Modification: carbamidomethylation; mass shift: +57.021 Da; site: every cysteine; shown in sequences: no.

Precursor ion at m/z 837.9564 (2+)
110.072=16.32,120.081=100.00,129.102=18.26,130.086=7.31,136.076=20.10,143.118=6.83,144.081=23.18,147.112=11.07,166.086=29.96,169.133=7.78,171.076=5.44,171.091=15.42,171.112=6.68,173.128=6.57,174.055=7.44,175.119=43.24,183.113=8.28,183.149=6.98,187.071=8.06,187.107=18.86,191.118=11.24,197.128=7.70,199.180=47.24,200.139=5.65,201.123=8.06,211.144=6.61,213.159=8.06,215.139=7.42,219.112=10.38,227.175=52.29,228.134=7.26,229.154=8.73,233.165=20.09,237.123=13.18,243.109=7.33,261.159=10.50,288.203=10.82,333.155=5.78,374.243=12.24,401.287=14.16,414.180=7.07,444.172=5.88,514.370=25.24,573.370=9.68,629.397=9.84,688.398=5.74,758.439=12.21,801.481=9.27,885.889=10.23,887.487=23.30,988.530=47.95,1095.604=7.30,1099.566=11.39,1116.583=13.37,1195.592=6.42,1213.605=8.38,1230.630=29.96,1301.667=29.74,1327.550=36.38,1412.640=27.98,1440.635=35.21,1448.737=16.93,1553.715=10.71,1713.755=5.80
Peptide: LLFANQTEEDILLR 99%
PTMs: none | Molecular formula: C75H123N19O24 | Monoisotopic mass: 1673.8988 Da | Explained intensity: 55% | Order not fixed by the main ion series: none
Fragment annotation:
110.072=16.32 [?],120.081=100.00 [immonium F],129.102=18.26 [?],130.086=7.31 [?],136.076=20.10 [?],143.118=6.83 [?],144.081=23.18 [?],147.112=11.07 [?],166.086=29.96 [?],169.133=7.78 [?],171.076=5.44 [?],171.091=15.42 [?],171.112=6.68 [?],173.128=6.57 [?],174.055=7.44 [?],175.119=43.24 [y1],183.113=8.28 [?],183.149=6.98 [?],187.071=8.06 [?],187.107=18.86 [?],191.118=11.24 [int(FA-CO)],197.128=7.70 [?],199.180=47.24 [a2],200.139=5.65 [?],201.123=8.06 [?],211.144=6.61 [?],213.159=8.06 [?],215.139=7.42 [?],219.112=10.38 [int(FA)],227.175=52.29 [b2],228.134=7.26 [?],229.154=8.73 [?],233.165=20.09 [int(LF-CO)],237.123=13.18 [?],243.109=7.33 [int(NQ)],261.159=10.50 [int(LF)],288.203=10.82 [y2],333.155=5.78 [int(FAN)],374.243=12.24 [b3],401.287=14.16 [y3],414.180=7.07 [?],444.172=5.88 [?],514.370=25.24 [y4],573.370=9.68 [?],629.397=9.84 [y5],688.398=5.74 [?],758.439=12.21 [y6],801.481=9.27 [?],885.889=10.23 [?],887.487=23.30 [y7],988.530=47.95 [y8],1095.604=7.30 [?],1099.566=11.39 [y9-NH3],1116.583=13.37 [y9],1195.592=6.42 [?],1213.605=8.38 [y10-NH3],1230.630=29.96 [y10],1301.667=29.74 [y11],1327.550=36.38 [?],1412.640=27.98 [?],1440.635=35.21 [?],1448.737=16.93 [y12],1553.715=10.71 [?],1713.755=5.80 [?]

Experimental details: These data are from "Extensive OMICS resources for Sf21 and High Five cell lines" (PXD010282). Species in the dataset: Spodoptera frugiperda and Trichoplusia ni. Conditions of this sample: strain: Sf21; material: cells; extract: tryptic peptides, high pH reversed-phase prefractionated; method: MaxQuant Andromeda peak list, HCD FTMS. The proteins had been digested by trypsin. Peaks come from MaxQuant's processed lists, in which most multiply charged fragments are given as 1+.